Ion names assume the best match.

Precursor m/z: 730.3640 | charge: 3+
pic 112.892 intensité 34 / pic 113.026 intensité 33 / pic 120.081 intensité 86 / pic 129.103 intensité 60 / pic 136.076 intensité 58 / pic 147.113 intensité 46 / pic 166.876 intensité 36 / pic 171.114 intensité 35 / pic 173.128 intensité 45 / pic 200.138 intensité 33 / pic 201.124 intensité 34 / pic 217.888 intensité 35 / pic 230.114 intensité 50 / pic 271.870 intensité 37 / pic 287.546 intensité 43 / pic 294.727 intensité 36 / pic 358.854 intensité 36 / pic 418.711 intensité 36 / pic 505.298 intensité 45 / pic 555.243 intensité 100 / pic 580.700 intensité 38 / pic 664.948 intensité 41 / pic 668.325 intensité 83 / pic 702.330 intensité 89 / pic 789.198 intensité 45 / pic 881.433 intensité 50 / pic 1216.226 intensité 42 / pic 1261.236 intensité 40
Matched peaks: -
Best hit: no reliable match
Neutral mass: 2188.070 Da

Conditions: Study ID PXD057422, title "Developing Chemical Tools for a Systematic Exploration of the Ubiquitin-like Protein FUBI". Organism of origin: Homo sapiens. Synthetic FUBI activity-based probes (FUBI-PA, FUBI-Dha) and an uncleavable triazole-linked Di-FUBI were used to pull down interacting enzymes from HEK293T cell lysates, with controls such as full-length FUBI, DMSO and apyrase ATP depletion. Sample details: strain: HEK293T; material: cell lysate pulldown; extract: neutravidin affinity pulldown. Protease for the digest: trypsin. Spectra were acquired on Orbitrap Exploris 480. Note that fragments of known charge are reported as if singly charged.